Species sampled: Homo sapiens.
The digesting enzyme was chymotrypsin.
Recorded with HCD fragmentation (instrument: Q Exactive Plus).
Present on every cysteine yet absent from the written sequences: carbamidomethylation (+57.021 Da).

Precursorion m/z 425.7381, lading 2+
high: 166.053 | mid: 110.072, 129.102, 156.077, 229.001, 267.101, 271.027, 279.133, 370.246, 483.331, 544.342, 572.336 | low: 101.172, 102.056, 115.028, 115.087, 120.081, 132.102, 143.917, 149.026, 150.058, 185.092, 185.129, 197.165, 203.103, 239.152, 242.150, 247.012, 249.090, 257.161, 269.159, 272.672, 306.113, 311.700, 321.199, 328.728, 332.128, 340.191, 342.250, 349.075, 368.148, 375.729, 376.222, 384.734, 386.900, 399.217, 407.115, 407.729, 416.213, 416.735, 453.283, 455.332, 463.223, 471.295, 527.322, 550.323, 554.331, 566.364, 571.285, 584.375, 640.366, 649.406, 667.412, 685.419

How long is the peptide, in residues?
8 residues in total.

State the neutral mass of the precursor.
Subtract 1.00728 from the m/z and multiply the result by 2: 849.462 Da.

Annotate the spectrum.
ion	m/z
y1	166.053
y2	267.101
y3	368.148
b3	257.161
b4	370.246
b5	483.331
b6	584.375
b7	685.419
y1-CH4SO	102.056
y2-CH4SO	203.103
y2-H2O	249.090
y4-H2O	463.223
b3-H2O	239.152
b6-H2O	566.364
b7-H2O	667.412
a4	342.250
a5	455.332
precursor-H2O(2+)	416.735
internal GAI	242.150

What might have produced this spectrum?
KGAILTTM[+15.9949]
Confidence: 0.99

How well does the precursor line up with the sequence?
A theoretical m/z of 425.7388 puts the error at -1.6 ppm.

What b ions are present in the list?
b3, b4, b5, b6 and b7.